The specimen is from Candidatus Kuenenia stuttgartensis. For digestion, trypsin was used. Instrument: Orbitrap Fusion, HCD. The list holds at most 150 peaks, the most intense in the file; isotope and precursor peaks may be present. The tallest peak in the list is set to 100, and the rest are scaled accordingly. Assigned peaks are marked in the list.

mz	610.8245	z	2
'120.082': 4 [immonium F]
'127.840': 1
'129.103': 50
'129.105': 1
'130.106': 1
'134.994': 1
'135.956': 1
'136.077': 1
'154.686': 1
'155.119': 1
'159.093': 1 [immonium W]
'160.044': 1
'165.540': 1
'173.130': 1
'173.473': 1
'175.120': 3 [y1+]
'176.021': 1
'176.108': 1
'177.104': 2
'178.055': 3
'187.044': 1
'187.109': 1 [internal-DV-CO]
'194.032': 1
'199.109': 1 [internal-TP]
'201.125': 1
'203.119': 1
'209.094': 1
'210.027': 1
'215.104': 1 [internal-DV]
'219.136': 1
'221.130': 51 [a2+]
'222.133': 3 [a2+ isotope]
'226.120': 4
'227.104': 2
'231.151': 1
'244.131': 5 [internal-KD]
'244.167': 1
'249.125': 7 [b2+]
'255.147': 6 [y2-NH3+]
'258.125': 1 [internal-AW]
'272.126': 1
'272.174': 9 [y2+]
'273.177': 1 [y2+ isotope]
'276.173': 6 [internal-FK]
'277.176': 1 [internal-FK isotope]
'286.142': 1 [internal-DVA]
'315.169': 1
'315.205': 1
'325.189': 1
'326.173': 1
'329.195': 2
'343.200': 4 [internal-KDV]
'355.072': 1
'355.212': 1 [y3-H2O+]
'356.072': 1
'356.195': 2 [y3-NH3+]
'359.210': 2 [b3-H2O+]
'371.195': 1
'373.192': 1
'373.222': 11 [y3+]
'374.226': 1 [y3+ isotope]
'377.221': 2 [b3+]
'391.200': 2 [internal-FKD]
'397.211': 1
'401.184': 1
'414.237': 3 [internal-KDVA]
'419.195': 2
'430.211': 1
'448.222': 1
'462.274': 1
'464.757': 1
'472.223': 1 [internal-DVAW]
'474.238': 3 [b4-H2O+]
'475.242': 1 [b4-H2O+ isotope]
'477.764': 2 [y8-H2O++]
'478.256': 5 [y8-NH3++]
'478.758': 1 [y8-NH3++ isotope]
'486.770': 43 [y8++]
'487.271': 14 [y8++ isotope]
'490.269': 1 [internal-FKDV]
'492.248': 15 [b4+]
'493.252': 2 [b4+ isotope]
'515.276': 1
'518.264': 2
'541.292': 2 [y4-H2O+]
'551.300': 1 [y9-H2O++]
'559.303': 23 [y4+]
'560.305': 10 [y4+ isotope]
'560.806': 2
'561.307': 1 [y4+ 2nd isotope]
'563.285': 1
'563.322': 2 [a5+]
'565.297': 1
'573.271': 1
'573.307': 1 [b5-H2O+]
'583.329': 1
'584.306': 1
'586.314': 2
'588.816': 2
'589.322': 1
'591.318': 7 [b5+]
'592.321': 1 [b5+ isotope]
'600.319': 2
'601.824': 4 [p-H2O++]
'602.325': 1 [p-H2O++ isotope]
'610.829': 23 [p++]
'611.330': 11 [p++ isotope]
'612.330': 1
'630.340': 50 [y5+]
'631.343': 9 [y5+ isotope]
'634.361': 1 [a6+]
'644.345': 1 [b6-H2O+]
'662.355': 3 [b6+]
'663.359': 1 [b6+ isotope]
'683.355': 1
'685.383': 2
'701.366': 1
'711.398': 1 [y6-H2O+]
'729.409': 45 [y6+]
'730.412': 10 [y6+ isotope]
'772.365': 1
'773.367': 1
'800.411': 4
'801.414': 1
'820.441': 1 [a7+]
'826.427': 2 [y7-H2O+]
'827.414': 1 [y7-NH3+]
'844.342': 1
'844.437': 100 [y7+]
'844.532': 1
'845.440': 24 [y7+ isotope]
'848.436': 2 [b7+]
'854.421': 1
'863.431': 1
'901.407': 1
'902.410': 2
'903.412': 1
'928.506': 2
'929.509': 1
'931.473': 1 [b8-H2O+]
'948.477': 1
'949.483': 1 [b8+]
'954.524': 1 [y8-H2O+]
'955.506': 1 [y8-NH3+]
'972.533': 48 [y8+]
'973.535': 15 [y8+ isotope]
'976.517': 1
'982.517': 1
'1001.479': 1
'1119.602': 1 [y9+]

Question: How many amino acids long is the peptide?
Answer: The peptide has 10 residues.

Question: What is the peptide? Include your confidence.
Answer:
#1 TFKDVAWTPR | very high